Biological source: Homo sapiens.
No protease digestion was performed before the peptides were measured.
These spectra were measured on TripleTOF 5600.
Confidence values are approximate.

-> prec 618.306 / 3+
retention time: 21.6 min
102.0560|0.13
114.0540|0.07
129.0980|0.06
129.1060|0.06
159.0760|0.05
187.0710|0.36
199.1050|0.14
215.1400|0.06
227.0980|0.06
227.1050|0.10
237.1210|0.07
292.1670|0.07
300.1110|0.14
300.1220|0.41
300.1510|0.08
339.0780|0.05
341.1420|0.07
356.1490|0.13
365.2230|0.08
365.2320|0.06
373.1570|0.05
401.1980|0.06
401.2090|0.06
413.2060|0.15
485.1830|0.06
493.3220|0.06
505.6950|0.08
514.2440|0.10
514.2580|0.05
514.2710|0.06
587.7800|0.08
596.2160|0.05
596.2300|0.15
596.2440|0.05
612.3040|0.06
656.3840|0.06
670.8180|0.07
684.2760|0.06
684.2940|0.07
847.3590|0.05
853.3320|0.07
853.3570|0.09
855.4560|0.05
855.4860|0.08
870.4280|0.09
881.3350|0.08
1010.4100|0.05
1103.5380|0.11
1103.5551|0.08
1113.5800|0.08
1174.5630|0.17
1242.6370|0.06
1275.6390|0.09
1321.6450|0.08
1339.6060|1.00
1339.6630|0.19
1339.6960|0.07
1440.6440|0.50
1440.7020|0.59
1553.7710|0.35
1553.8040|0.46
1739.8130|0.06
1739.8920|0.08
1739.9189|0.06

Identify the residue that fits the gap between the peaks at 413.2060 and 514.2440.
The match is threonine (T): gap 101.0380, residue mass 101.0477.

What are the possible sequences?
[Acetyl]-AGELTPEEEAQYKKAF
Assignment confidence: near certain, 99%
Lower-ranked matches: -

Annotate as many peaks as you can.
y12 (1440.7020), b3 (300.1220), y13 (1553.7710), y11 (1339.6630), b4 (413.2060), int. PEE (356.1490), imm E (102.0560), b5 (514.2440), y15++ (870.4280), y15 (1739.8920), y3 (365.2230), y7 (855.4860), y9 (1113.5800), y11-H2O (1321.6450), b1 (114.0540), y2 (237.1210), y5 (656.3840), int. GELT (401.2090), y4 (493.3220), p-H2O+++ (612.3040)

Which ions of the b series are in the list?
b1, b3, b4 and b5.

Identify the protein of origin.
Calmodulin-like protein 5 (CALML5, Q9NZT1), residues 2 to 17.